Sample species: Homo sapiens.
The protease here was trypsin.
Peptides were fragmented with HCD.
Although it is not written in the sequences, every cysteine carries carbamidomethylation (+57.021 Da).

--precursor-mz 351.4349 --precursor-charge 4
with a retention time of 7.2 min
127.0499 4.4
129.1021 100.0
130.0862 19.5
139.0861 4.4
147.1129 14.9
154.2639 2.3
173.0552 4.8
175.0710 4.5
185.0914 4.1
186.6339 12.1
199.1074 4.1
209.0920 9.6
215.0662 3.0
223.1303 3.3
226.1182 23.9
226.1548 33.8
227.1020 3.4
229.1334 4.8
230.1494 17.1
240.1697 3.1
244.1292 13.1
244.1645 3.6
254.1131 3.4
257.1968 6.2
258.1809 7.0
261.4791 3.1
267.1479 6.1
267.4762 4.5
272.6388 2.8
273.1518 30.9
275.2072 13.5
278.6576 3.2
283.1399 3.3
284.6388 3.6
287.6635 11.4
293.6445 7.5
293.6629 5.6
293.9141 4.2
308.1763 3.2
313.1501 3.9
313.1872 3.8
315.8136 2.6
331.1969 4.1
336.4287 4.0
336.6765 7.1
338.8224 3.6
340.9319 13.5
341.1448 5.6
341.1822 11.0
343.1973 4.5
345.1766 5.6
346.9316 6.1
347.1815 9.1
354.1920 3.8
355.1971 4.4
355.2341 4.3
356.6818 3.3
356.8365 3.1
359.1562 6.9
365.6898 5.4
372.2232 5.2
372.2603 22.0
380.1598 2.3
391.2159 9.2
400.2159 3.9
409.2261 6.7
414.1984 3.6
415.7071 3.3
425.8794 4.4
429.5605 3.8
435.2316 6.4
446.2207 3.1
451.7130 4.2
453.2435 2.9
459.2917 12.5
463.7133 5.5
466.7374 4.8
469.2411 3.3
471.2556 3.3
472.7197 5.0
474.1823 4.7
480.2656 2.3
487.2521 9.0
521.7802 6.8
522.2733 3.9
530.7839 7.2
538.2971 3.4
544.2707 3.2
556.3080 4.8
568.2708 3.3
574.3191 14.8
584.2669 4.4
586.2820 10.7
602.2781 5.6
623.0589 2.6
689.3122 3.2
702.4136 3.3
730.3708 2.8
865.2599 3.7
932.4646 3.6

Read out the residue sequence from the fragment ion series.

Precursor neutral mass is 1401.710 Da (m/z 351.4349, charge state 4+).

y series, read from the C-terminus, starting from water plus a proton (19.018):
y1 147.1129: +128.0951 = K
y2 275.2072: +128.0943 = K
y3 372.2603: +97.0531 = P
y4 459.2917: +87.0314 = S
y5 574.3191: +115.0274 = D
y6 702.4136: +128.0945 = K
y8 932.4646: +230.0510 = maybe D + D
Beyond the last y ion, up to the whole peptide (MH+): 470.25 = an open gap

b ions, from the N-terminus, starting at a proton (1.007):
b? 215.0662: +214.0589 = an open gap
b? 471.2556: +256.1894 = maybe K + K
b? 586.2820: +115.0264 = D

From b 586.2820, y 702.4136 and the neutral mass: 115.03 = D

Combined: [214.0589 Da][256.1894 Da]DDKDSPKK. These steps give only the mass of each gap.

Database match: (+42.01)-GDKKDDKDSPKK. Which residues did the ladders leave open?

- (+42.01)-GD: calculated 214.059, observed 214.0589
- KK: calculated 256.190, observed 256.1894
The peptide's calculated mass is 1401.710 Da.

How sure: 99%
Fragment ions:
mz,ion
147.1129,y1 +K
275.2072,y2 +K
372.2603,y3 +P
186.6339,y3(2+)
459.2917,y4 +S
230.1494,y4(2+)
574.3191,y5 +D
287.6635,y5(2+)
702.4136,y6 +K
409.2261,y7(2+) +D
273.1518,y7(3+)
932.4646,y8 +D
466.7374,y8(2+)
530.7839,y9(2+) +K
354.1920,y9(3+)
435.2316,y11(3+) +DK
215.0662,b2 +(+42.01)-GD
471.2556,b4 +KK
586.2820,b5 +D
293.6445,b5(2+)
472.7197,b8(2+) +DKD
129.1021,y1-H2O
130.0862,y1-NH3
257.1968,y2-H2O
258.1809,y2-NH3
355.2341,y3-NH3
556.3080,y5-H2O
278.6576,y5-H2O(2+)
343.1973,y6-NH3(2+)
400.2159,y7-H2O(2+)
521.7802,y9-H2O(2+)
522.2733,y9-NH3(2+)
453.2435,b4-H2O
568.2708,b5-H2O
284.6388,b5-H2O(2+)
463.7133,b8-H2O(2+)
346.9316,parent-H2O(4+)
347.1815,parent-NH3(4+)
185.0914,SP internal
226.1548,PK internal
244.1292,DK internal
313.1872,SPK internal
359.1562,KDD internal
372.2232,DKK internal
474.1823,DDKD internal
487.2521,DKKD internal